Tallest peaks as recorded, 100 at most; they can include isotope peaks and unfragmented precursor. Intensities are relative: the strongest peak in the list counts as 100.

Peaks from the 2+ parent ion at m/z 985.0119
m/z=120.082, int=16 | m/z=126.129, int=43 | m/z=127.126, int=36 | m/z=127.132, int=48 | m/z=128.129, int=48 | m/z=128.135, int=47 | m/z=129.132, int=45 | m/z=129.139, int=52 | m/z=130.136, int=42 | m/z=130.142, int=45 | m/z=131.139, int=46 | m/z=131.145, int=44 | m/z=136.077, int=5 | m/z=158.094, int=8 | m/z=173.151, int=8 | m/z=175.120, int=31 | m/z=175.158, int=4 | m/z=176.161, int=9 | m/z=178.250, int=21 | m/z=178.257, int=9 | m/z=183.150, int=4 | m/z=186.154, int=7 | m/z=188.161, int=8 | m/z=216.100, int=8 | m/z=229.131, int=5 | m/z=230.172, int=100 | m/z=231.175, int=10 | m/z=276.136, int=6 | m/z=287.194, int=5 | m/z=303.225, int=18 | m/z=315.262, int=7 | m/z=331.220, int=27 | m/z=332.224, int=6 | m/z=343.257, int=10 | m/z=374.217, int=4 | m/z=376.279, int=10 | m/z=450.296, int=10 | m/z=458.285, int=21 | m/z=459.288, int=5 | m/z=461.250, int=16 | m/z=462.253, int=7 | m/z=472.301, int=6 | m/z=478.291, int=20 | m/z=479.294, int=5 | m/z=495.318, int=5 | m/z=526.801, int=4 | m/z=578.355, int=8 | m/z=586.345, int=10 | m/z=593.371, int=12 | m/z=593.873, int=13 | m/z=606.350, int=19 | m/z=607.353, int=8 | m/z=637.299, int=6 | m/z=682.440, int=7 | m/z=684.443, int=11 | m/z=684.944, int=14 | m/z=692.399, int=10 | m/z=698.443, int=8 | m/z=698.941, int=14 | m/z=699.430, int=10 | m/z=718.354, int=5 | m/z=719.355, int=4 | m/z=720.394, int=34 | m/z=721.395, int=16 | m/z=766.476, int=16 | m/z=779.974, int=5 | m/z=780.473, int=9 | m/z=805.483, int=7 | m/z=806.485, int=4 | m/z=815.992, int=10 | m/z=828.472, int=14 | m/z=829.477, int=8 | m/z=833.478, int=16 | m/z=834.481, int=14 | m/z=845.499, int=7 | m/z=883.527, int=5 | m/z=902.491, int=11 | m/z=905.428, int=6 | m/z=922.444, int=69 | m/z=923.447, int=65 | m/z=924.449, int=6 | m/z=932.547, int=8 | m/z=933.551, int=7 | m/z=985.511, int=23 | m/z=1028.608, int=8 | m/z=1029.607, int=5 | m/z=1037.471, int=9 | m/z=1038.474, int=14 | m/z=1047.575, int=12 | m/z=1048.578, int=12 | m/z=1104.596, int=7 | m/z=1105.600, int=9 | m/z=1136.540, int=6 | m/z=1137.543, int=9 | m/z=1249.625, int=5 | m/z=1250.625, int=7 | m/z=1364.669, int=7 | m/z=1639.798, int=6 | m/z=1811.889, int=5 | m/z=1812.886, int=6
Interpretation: [+229.1629]-TFQNLVN[+0.9840]GFAGESQAR (almost certain)
Precursor error: +9.6 ppm; Intensity explained: 73%; Bonds covered: 12 of 15; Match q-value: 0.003; Source protein: Rubrerythrin (Dhaf_0382, B8G1S6); Residues whose order the peaks leave open: A10-E12, Q14-A15
Ion assignments: 120.082 imm F, 126.129 reporter ion, 127.126 reporter ion, 127.132 reporter ion, 128.129 reporter ion, 128.135 reporter ion, 129.132 reporter ion, 129.139 reporter ion, 130.136 reporter ion, 130.142 reporter ion, 131.139 reporter ion, 131.145 reporter ion, 158.094 y1-17, 175.120 y1, 229.131 y2-17, 230.172 whole tag, 231.175 whole tag+i, 276.136 int GFA, 303.225 a1, 331.220 b1, 332.224 b1+i, 374.217 y3, 450.296 a2, 461.250 y4, 462.253 y4+i, 478.291 b2, 479.294 b2+i, 578.355 a3, 606.350 b3, 607.353 b3+i, 692.399 a4, 718.354 y7, 719.355 y7+i, 720.394 b4, 721.395 b4+i, 805.483 a5, 806.485 a5+i, 833.478 b5, 834.481 b5+i, 922.444 y9, 923.447 y9+i, 924.449 y9+2i, 932.547 b6, 933.551 b6+i, 1037.471 y10, 1047.575 b7, 1048.578 b7+i, 1104.596 b8, 1105.600 b8+i, 1136.540 y11, 1249.625 y12, 1250.625 y12+i

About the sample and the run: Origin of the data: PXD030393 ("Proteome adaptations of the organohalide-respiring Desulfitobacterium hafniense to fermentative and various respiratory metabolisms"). Material from Desulfitobacterium hafniense DCB-2 was analysed. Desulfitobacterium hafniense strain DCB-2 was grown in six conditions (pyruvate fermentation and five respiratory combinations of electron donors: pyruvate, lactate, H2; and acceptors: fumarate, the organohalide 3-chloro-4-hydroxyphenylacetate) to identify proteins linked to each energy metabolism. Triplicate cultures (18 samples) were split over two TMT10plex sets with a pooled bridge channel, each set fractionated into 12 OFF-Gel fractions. Sample details: strain: DCB-2; material: cells; extract: OFF-Gel peptide fraction; fraction: 01. Digestion: trypsin. Fragment spectra were generated by HCD and measured on Orbitrap Fusion Lumos.